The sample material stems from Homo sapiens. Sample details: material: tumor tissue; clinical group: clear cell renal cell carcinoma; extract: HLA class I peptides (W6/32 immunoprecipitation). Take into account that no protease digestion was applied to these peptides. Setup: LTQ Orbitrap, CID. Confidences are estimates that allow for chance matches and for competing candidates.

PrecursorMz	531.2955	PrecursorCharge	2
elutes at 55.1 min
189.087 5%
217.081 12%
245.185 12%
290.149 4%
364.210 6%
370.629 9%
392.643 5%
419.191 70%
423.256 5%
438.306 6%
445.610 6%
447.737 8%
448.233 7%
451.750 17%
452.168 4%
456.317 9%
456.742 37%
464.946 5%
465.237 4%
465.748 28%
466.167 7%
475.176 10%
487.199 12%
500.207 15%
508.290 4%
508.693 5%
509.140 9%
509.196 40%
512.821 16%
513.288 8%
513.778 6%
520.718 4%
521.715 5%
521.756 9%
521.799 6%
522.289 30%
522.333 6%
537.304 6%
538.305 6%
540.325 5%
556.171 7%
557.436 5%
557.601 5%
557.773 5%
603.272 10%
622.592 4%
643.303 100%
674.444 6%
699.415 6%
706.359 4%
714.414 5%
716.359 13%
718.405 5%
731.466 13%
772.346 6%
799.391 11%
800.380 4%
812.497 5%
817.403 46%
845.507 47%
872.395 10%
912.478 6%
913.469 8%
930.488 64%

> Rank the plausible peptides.
SENGSKLTIL
Confidence: very high

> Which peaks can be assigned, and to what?
189.087 = a2; 217.081 = b2; 245.185 = y2; 423.256 = y8++; 456.317 = KLTI internal; 456.742 = b9-H2O++; 465.748 = b9++; 475.176 = b5; 522.289 = parent-H2O++; 603.272 = b6; 674.444 = y6; 716.359 = b7; 731.466 = y7; 799.391 = b8-H2O; 800.380 = b8-NH3; 817.403 = b8; 845.507 = y8; 912.478 = b9-H2O; 913.469 = b9-NH3; 930.488 = b9

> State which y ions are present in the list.
y2, y6, y7 and y8.

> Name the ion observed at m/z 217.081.
m/z 217.081 is labelled b2, which refers to the first 2 residues (SE), charge 1+.